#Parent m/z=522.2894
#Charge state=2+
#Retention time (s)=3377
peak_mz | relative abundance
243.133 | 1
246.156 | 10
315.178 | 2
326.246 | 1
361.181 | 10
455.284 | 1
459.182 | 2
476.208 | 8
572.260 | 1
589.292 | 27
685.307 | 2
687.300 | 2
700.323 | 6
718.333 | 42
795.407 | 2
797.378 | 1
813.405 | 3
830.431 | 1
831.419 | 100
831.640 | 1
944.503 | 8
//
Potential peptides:
1. VILEIDN(deam)AR | 99%
Chemical formula: C45H78N12O16; Theoretical neutral mass: 1042.5659 Da; Precursor mass error: -1.6 ppm; Cleavages seen: 7 of 8; Precursor neutral mass: 1042.564 Da; Residues whose order the peaks leave open: A8-R9
Labelled peaks: 831.419 (y(7)), 718.333 (y(6)), 589.292 (y(5)), 246.156 (y(2)), 361.181 (y(3)), 944.503 (y(8)), 476.208 (y(4)), 700.323 (y(6)-H2O), 813.405 (y(7)-H2O), 459.182 (y(4)-NH3), 326.246 (b(3)), 455.284 (b(4)), 572.260 (y(5)-NH3), 243.133 (int LE)

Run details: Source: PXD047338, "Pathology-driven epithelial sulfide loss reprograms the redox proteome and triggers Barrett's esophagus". The sample comes from Homo sapiens. The digesting enzyme was trypsin. Measurements were performed with timsTOF Pro 2 as the instrument.